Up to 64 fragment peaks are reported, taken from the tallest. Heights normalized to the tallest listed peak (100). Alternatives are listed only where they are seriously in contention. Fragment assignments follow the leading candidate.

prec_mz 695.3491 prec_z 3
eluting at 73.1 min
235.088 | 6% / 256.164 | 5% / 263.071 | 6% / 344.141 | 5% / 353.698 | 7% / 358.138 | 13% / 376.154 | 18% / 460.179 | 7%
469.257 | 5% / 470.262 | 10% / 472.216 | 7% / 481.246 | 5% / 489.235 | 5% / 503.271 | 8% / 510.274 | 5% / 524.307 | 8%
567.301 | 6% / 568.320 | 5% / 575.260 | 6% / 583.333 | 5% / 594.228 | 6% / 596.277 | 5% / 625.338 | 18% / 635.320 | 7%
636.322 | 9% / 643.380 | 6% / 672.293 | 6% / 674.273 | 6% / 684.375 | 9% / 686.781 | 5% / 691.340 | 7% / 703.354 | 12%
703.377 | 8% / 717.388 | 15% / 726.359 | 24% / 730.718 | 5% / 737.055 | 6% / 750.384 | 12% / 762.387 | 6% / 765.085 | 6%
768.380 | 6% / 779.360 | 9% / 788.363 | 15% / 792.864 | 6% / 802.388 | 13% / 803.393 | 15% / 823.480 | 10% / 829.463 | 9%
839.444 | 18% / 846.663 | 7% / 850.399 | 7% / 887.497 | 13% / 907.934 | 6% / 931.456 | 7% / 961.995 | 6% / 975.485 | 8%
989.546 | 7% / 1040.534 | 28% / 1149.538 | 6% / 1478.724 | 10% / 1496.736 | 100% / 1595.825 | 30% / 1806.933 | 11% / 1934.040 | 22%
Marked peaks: 469.26 = y4 | 568.32 = y5 | 625.34 = y6 | 823.48 = y8 | 1040.53 = y10 | 1496.74 = y14 | 1595.83 = y15 | 263.07 = b2 | 376.15 = b3 | 489.24 = b4 | 691.34 = y13-H2O^2 | 1478.72 = y14-H2O | 358.14 = b3-H2O | 524.31 = b5-CH4SO | 256.16 = internal-VVG
Peptide: DM(+15.99)IIVPEMVGC(+57.02)VVGVHQGK
Estimated confidence: 0.99
Modifications: oxidation on M2 and carbamidomethylation on C11
Elemental formula: C89H150N24O27S3
Theoretical neutral mass: 2083.0264 Da
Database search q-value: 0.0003
Measured neutral mass: 2083.025 Da
Residues the ladder does not order: D1-M2, P6-V9, G10-C11, H16-K19

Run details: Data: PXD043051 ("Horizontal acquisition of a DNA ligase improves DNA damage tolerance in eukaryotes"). The sample analysed here came from Adineta vaga. For digestion, trypsin was used. Note that the instrument was timsTOF Pro.